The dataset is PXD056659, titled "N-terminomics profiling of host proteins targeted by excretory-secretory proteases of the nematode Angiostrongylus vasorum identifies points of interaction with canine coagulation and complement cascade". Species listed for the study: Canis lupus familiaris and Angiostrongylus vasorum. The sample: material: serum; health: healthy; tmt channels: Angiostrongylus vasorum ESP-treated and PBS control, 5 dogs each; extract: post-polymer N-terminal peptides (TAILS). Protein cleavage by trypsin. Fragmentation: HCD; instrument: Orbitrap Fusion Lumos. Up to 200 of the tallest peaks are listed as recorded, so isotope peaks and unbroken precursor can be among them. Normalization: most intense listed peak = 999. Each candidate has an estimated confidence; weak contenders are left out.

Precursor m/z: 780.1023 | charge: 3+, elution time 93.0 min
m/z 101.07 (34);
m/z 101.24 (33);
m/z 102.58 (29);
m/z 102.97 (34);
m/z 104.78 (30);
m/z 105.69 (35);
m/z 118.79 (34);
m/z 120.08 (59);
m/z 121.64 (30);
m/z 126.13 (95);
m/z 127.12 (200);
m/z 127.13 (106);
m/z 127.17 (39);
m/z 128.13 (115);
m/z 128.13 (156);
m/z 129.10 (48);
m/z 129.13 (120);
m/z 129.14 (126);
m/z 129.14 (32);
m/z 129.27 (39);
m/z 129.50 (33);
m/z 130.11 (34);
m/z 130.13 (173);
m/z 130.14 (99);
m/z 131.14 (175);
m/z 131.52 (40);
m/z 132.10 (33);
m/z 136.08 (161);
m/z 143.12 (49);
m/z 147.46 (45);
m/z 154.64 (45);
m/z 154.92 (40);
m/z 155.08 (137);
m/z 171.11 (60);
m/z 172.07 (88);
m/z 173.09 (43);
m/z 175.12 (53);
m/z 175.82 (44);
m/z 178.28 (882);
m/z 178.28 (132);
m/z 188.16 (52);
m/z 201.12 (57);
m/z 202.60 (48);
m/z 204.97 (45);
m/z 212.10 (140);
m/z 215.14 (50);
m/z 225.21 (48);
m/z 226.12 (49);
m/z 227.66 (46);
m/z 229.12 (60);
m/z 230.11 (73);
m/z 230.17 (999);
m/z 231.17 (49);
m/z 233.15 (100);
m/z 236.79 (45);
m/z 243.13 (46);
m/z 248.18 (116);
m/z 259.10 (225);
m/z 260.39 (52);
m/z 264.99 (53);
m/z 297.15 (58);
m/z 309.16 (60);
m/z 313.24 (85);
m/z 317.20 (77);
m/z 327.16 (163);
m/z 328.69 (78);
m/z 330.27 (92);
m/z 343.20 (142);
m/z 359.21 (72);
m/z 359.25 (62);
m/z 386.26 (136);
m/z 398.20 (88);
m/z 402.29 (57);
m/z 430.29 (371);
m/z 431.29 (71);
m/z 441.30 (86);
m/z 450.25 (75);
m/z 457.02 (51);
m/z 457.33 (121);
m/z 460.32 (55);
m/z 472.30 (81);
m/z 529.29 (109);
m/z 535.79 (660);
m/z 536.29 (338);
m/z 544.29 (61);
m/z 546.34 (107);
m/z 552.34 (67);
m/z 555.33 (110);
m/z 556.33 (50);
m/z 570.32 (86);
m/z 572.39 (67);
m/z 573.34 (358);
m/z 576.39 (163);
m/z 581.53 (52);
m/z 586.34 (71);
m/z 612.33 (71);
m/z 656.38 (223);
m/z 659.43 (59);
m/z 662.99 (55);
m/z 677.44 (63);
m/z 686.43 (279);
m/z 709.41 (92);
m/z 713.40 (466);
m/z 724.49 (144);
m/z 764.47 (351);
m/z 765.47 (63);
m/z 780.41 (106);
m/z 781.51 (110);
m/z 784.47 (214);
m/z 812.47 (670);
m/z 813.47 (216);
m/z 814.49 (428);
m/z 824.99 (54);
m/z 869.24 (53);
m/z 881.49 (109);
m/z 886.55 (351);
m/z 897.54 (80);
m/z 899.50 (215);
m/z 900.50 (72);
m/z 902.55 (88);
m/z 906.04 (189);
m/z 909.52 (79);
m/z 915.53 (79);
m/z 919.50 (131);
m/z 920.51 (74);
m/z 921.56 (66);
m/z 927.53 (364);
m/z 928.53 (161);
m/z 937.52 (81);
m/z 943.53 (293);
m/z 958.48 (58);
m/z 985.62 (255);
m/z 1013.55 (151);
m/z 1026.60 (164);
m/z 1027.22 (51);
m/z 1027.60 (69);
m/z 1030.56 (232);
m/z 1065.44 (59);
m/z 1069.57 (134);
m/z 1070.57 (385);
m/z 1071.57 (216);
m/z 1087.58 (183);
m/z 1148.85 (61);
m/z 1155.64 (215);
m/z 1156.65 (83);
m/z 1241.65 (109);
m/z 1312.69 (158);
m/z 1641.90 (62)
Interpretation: (+229.16)-SLPEGVSNGIEVYSTK(+229.16)IS
Posterior probability: 99%
Alternatives: none in contention
Modified residues: a TMT 6/10/11-plex tag on the N-terminus and a TMT 6/10/11-plex tag on K16 | Formula: C98[13C]8H174N22[15N]2O34 | Mass error: +0.7 ppm | Share of listed intensity explained: 45% | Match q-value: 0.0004 | Stretches of unproven order: P3-E4, K16-S18
Peaks accounted for: 230.17 -> whole tag, 812.47 -> b(6), 713.40 -> b(5), 1070.57 -> b(9), 430.29 -> b(2), 927.53 -> y(6), 764.47 -> y(5), 259.10 -> int SNG, 656.38 -> b(4), 1071.57 -> b(9)+i, 813.47 -> b(6)+i, 899.50 -> b(7), 1155.64 -> y(8), 784.47 -> a(6), 127.12 -> tag reporter, 131.14 -> tag reporter, 130.13 -> tag reporter, 1026.60 -> y(7), 576.39 -> y(3), 136.08 -> Y immonium, 928.53 -> y(6)+i, 1312.69 -> b(11), 128.13 -> tag reporter, 1013.55 -> b(8), 129.14 -> tag reporter, 129.13 -> tag reporter, 128.13 -> tag reporter, 881.49 -> b(7)-H2O, 546.34 -> int STK(+229.16), 127.13 -> tag reporter, 130.14 -> tag reporter, 126.13 -> tag reporter, 709.41 -> int YSTK(+229.16), 1156.65 -> y(8)+i, 909.52 -> y(6)-H2O, 317.20 -> b(1), 900.50 -> b(7)+i, 431.29 -> b(2)+i, 1027.60 -> y(7)+i, 572.39 -> int TK(+229.16)I, 677.44 -> y(4), 765.47 -> y(5)+i, 659.43 -> y(4)-H2O, 201.12 -> y(2)-H2O, 402.29 -> a(2), 231.17 -> whole tag+i, 129.14 -> tag reporter